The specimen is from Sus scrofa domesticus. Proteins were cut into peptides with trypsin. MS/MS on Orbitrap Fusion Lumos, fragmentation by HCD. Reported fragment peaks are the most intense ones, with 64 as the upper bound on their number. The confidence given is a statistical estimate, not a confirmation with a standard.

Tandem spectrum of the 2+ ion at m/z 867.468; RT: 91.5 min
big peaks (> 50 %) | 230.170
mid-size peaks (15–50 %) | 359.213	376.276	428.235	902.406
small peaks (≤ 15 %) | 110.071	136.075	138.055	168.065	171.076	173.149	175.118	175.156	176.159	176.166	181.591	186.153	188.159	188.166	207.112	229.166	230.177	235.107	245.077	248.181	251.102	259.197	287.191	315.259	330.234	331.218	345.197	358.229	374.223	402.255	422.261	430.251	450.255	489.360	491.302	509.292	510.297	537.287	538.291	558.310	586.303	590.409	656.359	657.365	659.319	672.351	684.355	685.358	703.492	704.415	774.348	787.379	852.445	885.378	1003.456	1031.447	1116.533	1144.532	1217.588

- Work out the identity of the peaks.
  y1 +K[TMT6plex] 376.276 | y2 +I 489.360 | y3 +T 590.409 | y4 +L 703.492 | b1 +[TMT6plex]-E 359.213 | b2 +A 430.251 | b3 +Q 558.310 | b4 +N 672.351 | b5 +D 787.379 | b6 +D 902.406 | b7 +E 1031.447 | b8 +L 1144.532 | b6-NH3 885.378 | a1 331.218 | a2 402.255 | a7 1003.456 | a8 1116.533 | tag ion 230.170

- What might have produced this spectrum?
  [TMT6plex]-EAQNDDELTIK[TMT6plex] [99%]

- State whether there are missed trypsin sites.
  Count: 0.